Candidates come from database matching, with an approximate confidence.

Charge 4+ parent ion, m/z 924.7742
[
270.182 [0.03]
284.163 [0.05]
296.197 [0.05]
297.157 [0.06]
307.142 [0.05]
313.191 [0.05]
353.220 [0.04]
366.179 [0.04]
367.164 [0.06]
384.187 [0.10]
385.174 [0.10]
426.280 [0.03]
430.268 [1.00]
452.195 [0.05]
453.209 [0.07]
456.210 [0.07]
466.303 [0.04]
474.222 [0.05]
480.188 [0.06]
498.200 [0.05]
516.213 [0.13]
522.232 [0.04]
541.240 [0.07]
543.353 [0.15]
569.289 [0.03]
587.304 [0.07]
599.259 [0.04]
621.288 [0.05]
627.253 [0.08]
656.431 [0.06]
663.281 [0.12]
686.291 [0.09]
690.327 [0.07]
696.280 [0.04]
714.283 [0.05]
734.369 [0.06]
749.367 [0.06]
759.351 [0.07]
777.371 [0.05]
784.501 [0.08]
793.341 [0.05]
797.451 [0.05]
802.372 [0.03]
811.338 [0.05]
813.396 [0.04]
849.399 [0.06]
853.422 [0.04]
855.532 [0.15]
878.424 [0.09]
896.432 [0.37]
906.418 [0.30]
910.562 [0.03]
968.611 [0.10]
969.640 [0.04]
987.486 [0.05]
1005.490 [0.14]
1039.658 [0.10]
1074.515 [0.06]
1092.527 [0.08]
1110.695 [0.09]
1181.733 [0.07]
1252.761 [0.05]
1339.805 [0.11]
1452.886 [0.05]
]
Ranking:
1. IDSASLFDGVSPGAASSVVGLVTLISAAAALAQLIPVSK, probability 0.90
Mods: none
Elemental formula: C166H279N41O53
Monoisotopic mass: 3695.0397 Da
Mass error: +7.6 ppm
Bonds covered: 19 of 38
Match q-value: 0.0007
Annotation: {"int. VGL": 270.182, "int. VSP": 284.163, "int. PGAA": 297.157, "int. PGAAS": 384.187, "y4": 430.268, "b5-H2O": 456.210, "b5": 474.222, "y5": 543.353, "b6-H2O": 569.289, "b6": 587.304, "y6": 656.431, "b7": 734.369, "y7": 784.501, "b8": 849.399, "y8": 855.532, "a9": 878.424, "b9": 906.418, "y9": 968.611, "b10-H2O": 987.486, "b10": 1005.490, "y10": 1039.658, "b11-H2O": 1074.515, "b11": 1092.527, "y11": 1110.695, "y12": 1181.733, "y13": 1252.761, "y14": 1339.805, "y15": 1452.886}

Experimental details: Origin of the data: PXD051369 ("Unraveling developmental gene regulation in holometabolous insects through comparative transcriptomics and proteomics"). The biological material was derived from Bombyx mori. Experimental condition: material: whole animal; time: pupa, day 3 post-pupation; stage: pupa. Protease: trypsin. Which instrument and fragmentation? Orbitrap Exploris 480 and HCD.